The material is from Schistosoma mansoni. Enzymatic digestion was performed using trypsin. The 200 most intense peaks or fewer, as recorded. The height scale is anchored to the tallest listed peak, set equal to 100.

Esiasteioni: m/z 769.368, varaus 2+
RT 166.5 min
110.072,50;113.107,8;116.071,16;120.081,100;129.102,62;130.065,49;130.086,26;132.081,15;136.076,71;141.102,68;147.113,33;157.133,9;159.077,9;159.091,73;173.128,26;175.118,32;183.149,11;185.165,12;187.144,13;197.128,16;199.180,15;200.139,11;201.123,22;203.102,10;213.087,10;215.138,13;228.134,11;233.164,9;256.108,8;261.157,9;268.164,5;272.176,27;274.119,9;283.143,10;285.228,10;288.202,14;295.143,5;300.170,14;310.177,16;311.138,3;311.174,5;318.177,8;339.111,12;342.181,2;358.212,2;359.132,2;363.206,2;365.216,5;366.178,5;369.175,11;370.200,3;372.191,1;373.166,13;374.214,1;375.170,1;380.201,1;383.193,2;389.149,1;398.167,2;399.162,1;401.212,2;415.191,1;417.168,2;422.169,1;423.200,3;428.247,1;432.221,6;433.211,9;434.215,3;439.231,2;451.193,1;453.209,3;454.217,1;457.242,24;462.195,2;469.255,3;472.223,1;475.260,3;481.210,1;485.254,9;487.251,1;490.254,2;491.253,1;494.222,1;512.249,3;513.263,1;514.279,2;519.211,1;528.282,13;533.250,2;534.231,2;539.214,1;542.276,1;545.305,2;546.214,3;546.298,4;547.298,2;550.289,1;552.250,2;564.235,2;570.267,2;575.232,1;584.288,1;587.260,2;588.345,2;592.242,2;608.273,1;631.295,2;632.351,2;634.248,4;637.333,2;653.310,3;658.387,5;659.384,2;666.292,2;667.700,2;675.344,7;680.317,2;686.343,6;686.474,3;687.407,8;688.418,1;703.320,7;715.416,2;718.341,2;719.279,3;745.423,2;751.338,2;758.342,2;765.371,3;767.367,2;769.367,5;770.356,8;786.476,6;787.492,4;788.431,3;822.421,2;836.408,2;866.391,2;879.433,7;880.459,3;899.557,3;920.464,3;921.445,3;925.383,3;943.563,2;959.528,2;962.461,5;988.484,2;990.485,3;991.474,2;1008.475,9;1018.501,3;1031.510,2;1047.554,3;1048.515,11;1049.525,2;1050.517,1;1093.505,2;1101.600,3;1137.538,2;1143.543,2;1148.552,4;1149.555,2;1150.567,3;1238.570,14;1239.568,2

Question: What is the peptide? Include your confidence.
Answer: {"IWTEEGFFAFYK": "very strong, 99%"}

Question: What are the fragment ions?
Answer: 120.081 F immonium, 159.091 W immonium, 136.076 Y immonium, 129.102 y1-H2O, 147.113 y1, 272.176 a2, 130.086 y1-NH3, 457.242 y3, 310.177 y2, 1238.570 y10, 300.170 b2, 528.282 y4, 1008.475 y8, 675.344 y5, 879.433 y7, 366.178 int. FFA, 769.367 precursor++, 423.200 int. GFFA, 990.485 y8-H2O, 512.249 b4-H2O, 1137.538 y9, 401.212 b3, 822.421 y6, 1239.568 y10 isotope, 439.231 y3-H2O, 481.210 int. EGFF

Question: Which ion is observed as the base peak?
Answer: m/z 120.081 is identified as F immonium, representing the immonium ion of phenylalanine.

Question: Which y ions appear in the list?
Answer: y1, y2, y3, y4, y5, y6, y7, y8, y9 and y10.